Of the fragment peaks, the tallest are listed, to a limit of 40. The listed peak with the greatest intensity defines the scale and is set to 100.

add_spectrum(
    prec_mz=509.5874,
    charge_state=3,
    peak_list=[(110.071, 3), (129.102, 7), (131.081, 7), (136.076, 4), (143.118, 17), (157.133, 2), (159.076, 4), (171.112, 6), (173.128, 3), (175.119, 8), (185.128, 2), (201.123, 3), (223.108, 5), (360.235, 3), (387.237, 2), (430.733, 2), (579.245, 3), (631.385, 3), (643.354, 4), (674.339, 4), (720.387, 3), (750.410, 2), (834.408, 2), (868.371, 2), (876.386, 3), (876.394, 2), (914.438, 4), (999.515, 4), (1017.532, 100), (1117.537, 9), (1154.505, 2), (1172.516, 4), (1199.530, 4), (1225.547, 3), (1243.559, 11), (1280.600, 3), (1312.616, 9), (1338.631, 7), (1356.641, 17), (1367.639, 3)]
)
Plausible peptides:
1. GILAADESTGTIGKR, carrying a calcium ion in place of two protons (+37.947 Da) at an undetermined site, 40%
Annotated peaks: 143.12 -> a2, 171.11 -> b2, 175.12 -> y1, 360.24 -> y3, 631.39 -> y6, 1154.51 -> y11-18, 1172.52 -> y11, 1225.55 -> y12-18, 1243.56 -> y12, 1338.63 -> y13-18, 1356.64 -> y13

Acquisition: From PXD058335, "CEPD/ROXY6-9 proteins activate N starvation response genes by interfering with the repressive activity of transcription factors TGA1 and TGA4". The sample originates from Arabidopsis thaliana. Sample details: strain: Col-0; material: root; treatment: biotin 150 µM, 1 h; extract: streptavidin pull-down of biotinylated proteins. The protease here was trypsin. What were the spectra measured on? Q Exactive HF. The peak lists were processed by MaxQuant, which moves fragments of known charge to their 1+ m/z.